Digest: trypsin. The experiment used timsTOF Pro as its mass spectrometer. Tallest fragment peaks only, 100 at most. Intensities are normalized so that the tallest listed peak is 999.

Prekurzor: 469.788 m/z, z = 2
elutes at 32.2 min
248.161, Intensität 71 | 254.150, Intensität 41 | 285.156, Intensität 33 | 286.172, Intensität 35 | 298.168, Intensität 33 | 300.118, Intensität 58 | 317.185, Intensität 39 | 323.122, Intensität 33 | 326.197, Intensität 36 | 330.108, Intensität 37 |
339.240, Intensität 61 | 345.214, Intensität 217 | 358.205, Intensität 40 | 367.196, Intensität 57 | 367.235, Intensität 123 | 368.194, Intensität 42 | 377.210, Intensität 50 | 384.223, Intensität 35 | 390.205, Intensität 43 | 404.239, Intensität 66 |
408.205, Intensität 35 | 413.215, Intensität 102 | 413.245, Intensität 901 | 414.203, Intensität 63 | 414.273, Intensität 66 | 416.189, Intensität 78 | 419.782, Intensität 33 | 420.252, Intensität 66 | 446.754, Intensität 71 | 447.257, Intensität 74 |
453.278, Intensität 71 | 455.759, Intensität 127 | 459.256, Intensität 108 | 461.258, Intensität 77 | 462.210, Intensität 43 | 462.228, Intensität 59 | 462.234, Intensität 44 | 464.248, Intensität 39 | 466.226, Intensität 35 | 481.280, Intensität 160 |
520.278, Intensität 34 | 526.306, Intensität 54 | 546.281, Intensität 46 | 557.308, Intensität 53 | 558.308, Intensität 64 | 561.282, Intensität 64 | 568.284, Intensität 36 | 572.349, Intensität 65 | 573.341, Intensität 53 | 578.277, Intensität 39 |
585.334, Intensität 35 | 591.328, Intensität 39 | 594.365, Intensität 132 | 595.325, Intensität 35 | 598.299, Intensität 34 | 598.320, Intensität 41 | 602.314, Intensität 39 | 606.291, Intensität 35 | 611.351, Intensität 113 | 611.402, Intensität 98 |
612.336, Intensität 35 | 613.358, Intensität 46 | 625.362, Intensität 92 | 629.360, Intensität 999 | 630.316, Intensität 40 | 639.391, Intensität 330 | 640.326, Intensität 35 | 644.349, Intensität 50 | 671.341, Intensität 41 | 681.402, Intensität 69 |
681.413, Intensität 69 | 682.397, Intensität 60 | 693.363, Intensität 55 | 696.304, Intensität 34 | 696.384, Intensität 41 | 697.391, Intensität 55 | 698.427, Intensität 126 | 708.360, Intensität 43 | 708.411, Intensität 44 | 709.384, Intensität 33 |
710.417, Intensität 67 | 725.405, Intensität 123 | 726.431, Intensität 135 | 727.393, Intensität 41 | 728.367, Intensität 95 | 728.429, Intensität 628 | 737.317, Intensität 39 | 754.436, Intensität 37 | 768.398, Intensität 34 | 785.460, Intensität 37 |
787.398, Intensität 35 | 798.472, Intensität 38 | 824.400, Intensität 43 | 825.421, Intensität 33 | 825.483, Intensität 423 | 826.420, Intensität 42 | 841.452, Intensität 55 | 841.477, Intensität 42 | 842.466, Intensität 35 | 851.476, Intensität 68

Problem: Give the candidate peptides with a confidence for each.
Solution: IPVGLNPTK - firm

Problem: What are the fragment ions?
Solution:
y2 248.161
internal-PVG 254.150
internal-GLN 285.156
a4 339.240
y3 345.214
b4 367.235
internal-VGLN 384.223
y8-H2O^2 404.239
y8^2 413.245
y4 459.256
internal-PVGLN 481.280
y5 572.349
b6 594.365
y6-H2O 611.351
y6-NH3 612.336
y6 629.360
y7-H2O 710.417
y7 728.429
y8 825.483

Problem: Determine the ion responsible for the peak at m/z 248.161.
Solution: What appears at m/z 248.161 is y2, namely the last 2 residues (TK), charge 1+.

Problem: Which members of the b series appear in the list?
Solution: b4 and b6.

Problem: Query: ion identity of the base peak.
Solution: It is y6 at m/z 629.360: the last 6 residues (GLNPTK), charge 1+.

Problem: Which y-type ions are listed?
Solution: y2, y3, y4, y5, y6, y7 and y8.